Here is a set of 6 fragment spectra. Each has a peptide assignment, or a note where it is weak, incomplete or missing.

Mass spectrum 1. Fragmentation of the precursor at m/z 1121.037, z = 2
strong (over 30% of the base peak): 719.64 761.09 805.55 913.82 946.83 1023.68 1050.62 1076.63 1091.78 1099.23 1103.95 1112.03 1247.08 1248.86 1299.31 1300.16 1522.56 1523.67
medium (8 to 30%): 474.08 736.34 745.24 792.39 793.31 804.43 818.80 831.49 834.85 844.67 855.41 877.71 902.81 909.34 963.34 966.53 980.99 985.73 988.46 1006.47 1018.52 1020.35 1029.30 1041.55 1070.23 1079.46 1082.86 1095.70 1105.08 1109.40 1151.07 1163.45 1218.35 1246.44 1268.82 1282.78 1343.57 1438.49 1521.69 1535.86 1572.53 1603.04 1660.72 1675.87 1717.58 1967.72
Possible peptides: none found

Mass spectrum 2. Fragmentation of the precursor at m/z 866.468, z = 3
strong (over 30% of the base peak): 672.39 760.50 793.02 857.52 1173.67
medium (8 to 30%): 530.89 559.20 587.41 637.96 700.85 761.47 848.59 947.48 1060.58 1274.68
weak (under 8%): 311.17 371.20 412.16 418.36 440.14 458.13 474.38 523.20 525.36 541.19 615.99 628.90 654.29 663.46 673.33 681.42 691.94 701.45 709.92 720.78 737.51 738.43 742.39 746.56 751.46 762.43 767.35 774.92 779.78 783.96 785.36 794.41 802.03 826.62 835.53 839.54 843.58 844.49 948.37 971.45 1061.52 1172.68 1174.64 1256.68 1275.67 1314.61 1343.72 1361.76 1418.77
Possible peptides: no confident match

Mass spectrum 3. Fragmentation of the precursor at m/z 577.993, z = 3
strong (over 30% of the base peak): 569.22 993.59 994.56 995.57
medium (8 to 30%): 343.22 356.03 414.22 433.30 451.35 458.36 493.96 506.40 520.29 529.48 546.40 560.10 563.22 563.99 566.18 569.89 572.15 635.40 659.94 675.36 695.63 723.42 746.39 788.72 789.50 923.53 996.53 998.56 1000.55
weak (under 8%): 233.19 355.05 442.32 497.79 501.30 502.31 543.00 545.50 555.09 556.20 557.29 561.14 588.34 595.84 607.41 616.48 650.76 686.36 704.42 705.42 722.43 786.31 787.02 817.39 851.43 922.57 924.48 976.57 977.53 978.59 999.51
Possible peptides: no confident match

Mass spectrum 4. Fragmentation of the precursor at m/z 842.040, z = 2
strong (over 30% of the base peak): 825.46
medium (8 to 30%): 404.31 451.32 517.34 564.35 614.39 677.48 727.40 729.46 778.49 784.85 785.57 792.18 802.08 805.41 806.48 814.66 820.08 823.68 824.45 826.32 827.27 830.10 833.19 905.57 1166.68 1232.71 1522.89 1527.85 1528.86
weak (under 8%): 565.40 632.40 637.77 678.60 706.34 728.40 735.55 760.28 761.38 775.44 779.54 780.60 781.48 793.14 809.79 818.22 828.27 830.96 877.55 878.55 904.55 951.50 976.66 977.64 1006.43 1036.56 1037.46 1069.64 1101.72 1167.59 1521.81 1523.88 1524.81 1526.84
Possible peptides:
#1 [+304.2071]-VLPQTILYK[+304.2071] (likely)
#2 [+304.2071]-PYINITILK[+304.2071] (long shot)
More than one peptide fits the precursor and some of the fragments.
Fragment matches, taking the likeliest candidate: [(404.31, "b(1)"), (451.32, "y(1)"), (517.34, "b(2)"), (614.39, "y(2) or b(3)"), (727.40, "y(3)"), (825.46, "b(5)-H2O"), (826.32, "b(5)-H2O isotope"), (833.19, "precursor-H2O++"), (1166.68, "y(7)"), (1167.59, "y(7) isotope"), (1232.71, "b(8)")]

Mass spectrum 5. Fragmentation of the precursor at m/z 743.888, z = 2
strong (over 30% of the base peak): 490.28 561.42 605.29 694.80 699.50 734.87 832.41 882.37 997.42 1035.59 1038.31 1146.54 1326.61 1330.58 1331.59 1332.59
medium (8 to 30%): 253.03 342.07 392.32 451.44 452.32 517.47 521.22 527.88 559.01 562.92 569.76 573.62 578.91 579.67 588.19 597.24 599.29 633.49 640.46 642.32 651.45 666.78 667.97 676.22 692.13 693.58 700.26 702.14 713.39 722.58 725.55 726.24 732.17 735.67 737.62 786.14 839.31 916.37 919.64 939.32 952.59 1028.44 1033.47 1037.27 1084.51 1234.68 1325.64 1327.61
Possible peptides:
#1 [+304.2071]-SEFVDDITTR (long shot)
Fragment matches: [(392.32, "b(1)"), (490.28, "y(4)"), (521.22, "b(2)"), (605.29, "y(5)"), (640.46, "a(3)"), (734.87, "precursor-H2O++"), (882.37, "b(5)"), (997.42, "b(6)")]

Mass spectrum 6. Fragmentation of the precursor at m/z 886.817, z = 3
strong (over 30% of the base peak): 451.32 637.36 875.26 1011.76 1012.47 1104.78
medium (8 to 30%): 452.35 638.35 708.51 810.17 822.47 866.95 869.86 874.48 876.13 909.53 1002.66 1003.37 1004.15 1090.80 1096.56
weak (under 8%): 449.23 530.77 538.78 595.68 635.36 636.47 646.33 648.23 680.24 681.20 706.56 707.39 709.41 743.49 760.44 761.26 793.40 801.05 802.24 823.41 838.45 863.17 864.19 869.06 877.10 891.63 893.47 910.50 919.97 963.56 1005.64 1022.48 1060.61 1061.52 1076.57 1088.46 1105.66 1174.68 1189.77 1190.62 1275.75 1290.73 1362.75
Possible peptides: unassigned

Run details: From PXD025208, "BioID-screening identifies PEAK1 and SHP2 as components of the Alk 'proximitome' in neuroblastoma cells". The biological source of the sample is Homo sapiens. Experimental condition: strain: neuroblastoma cell line expressing inducible ALK-BirA*; material: cells; extract: streptavidin pull-down of biotinylated proteins. The protein sample was treated with trypsin for digestion. Run on Orbitrap Fusion Lumos, fragmented with CID. Fragments were measured at unit resolution, so match them within 0.5 m/z.